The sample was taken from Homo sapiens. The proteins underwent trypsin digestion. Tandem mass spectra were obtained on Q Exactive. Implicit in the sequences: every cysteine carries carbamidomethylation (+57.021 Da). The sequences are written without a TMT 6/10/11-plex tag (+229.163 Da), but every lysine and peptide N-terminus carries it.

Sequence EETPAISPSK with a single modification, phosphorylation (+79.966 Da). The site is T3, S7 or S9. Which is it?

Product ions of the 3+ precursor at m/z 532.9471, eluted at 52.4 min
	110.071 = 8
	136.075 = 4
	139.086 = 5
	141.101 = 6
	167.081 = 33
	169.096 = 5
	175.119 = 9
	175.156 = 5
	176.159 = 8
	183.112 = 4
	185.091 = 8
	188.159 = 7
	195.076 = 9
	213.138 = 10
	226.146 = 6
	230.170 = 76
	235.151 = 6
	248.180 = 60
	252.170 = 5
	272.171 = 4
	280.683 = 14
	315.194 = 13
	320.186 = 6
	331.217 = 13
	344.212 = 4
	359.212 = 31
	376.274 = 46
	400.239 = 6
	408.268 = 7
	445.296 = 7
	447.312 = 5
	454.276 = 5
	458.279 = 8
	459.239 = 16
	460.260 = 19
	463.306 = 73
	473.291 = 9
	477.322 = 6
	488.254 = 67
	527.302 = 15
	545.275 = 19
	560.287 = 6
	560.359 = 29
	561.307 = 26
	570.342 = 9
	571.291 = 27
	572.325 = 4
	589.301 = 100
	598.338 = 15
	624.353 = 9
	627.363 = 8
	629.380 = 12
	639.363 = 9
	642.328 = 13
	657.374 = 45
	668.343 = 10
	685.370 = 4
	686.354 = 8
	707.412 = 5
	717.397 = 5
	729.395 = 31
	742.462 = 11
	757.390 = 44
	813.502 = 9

The assignment to S7 agrees with y3^2 at 280.683, y2 at 463.306 and y3 at 560.359, while the assignment to S9 does not. A modification at S7 accounts for b3 at 589.301, b4 at 686.354 and b5 at 757.390, whereas one at T3 does not. EETPAIS[Phospho]PSK, modified at S7.

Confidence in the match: very strong
Fragment ions: 589.30 is b3; 230.17 is whole tag; 463.31 is y2; 488.25 is b2; 376.27 is y1; 757.39 is b5; 167.08 is internal PS-H2O; 359.21 is b1; 729.40 is a5; 560.36 is y3; 571.29 is b3-H2O; 561.31 is a3; 460.26 is a2; 280.68 is y3^2; 315.19 is y4-H3PO4^2; 331.22 is a1; 629.38 is y4-H3PO4; 742.46 is y5-H3PO4; 668.34 is b4-H2O; 813.50 is y6-H3PO4; 686.35 is b4; 185.09 is internal PS; 445.30 is y2-H2O; 141.10 is internal PA-CO; 169.10 is internal PA; 272.17 is y3-NH3^2